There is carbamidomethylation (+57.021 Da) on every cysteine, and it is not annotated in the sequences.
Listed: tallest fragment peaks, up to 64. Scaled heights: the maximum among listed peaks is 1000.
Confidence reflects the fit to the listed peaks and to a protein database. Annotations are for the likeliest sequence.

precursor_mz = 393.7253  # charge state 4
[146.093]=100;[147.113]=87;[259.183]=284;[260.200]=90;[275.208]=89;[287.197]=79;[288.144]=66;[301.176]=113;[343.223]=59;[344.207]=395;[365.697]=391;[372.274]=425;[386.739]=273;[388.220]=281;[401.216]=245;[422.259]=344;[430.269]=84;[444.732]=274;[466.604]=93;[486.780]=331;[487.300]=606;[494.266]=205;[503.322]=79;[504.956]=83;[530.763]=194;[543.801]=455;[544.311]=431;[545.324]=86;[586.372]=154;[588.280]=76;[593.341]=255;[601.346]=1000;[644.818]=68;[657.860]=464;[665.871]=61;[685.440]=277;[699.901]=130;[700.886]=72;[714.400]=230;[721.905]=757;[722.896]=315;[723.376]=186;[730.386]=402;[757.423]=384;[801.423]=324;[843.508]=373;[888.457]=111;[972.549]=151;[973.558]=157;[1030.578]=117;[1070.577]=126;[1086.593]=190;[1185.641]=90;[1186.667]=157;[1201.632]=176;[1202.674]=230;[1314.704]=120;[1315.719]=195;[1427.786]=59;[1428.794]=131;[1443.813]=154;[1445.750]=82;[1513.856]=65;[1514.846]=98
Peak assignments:
  146.093 c1
  147.113 y1
  260.200 z2+H
  275.208 y2
  301.176 c5(2+)
  343.223 z6(2+)
  365.697 c6(2+)
  372.274 z3
  386.739 z7(2+)
  388.220 c3
  401.216 c7(2+)
  422.259 z8(2+)
  444.732 c8(2+)
  486.780 z9(2+)
  487.300 z4
  494.266 c9(2+)
  503.322 y4
  543.801 c10(2+)
  586.372 z5
  593.341 z11(2+)
  601.346 c5
  657.860 c12(2+)
  685.440 z6
  714.400 z13(2+)
  721.905 c13(2+)
  730.386 c6
  801.423 c7
  843.508 z8
  888.457 c8
  972.549 z9
  973.558 z9+H
  1030.578 z10+H
  1086.593 c10
  1314.704 c12
  1315.719 z12+H
  1443.813 y13
Candidate: QLERGEASVVDLKK
Match confidence: very strong
Could also be: none
Modified residues: none
Formula: C67H118N20O23
Theoretical neutral mass: 1570.8679 Da
Precursor error: +2.7 ppm
Intensity explained: 70%
Bond coverage: 11 of 13
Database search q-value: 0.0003
Protein's organism: Mus musculus
Measured neutral mass: 1570.872 Da

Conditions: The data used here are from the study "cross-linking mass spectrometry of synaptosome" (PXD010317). The sample was taken from Mus musculus. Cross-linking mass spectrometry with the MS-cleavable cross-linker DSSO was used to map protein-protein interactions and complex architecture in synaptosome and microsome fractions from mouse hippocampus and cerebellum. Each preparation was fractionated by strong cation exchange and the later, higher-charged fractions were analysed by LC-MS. The sample: run type: fraction series; strain: C57BL/6; material: cerebellum; extract: synaptosome fraction; treatment: DSSO cross-linking; fraction: SCX fraction 19. Proteins were proteolysed with trypsin. MS/MS on LTQ Orbitrap Elite, fragmentation by ETD.